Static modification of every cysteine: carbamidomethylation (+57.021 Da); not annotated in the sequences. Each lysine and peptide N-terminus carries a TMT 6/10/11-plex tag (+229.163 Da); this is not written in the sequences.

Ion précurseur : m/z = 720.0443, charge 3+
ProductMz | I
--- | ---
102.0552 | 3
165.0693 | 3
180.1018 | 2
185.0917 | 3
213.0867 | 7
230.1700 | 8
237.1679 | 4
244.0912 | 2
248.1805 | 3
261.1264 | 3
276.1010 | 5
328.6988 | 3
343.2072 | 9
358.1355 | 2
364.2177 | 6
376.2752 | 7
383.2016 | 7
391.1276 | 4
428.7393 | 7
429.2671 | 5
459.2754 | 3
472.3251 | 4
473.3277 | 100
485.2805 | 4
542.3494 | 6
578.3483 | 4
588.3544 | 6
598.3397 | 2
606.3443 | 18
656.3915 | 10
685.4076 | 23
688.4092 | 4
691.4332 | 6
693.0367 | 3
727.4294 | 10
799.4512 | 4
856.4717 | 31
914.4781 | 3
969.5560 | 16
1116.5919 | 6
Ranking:
  AQLNAELM(+15.99)QDNPDPK (near certain)
Modified residues: oxidation on M8
Elemental formula: C86[13C]8H154N22[15N]2O31S
Cleavages seen: 13 of 14
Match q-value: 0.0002
Measured neutral mass: 2157.111 Da
Residues the ladder does not order: A1-Q2
Identified fragments: 102.0552 = imm E, 185.0917 = int. PD-CO, 213.0867 = int. PD, 230.1700 = tag ion, 237.1679 = y2++, 244.0912 = int. QD, 261.1264 = int. LM(+15.99), 276.1010 = int. M(+15.99)Q, 343.2072 = y4++, 358.1355 = int. QDN, 376.2752 = y1, 391.1276 = int. M(+15.99)QD, 429.2671 = b2, 473.3277 = y2, 542.3494 = b3, 588.3544 = y3, 656.3915 = b4, 685.4076 = y4, 727.4294 = b5, 799.4512 = y5, 856.4717 = b6, 914.4781 = y6, 969.5560 = b7, 1116.5919 = b8

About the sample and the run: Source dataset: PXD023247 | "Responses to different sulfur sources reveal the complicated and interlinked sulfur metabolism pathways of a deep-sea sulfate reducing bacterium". Derived from Oceanidesulfovibrio marinus. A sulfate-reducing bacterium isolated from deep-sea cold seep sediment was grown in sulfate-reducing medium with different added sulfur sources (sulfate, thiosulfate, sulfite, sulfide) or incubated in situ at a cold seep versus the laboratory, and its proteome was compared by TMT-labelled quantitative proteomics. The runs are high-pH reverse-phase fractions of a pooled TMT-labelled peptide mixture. For digestion, trypsin was used. Fragmentation by HCD; spectra measured on Q Exactive Plus.